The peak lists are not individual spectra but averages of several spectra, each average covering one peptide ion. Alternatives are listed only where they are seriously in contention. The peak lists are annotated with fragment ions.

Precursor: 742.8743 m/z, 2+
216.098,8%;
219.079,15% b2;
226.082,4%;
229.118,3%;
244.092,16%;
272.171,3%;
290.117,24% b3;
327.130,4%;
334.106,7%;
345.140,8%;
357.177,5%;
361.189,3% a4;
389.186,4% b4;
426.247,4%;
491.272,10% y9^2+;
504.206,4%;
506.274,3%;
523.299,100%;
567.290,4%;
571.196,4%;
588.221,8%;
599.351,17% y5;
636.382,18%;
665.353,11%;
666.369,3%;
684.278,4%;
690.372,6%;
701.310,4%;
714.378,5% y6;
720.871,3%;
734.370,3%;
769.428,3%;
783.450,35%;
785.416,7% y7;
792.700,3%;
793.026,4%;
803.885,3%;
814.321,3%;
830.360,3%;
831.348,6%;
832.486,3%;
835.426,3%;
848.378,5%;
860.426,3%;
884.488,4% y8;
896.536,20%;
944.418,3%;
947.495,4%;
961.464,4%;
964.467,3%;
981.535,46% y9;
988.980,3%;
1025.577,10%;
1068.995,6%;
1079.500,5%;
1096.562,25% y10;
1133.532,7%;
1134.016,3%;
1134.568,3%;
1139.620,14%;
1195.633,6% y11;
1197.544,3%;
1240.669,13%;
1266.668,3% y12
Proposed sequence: SMAVDPVADPDLVR [very strong]
Molecular formula: C63H105N17O22S
Calculated mass: 1483.7341 Da
Taxon: Escherichia coli
Residues whose order the peaks leave open: S1-M2, P10-R14

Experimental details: The origin of the sample is Escherichia coli. Fragmentation method: HCD.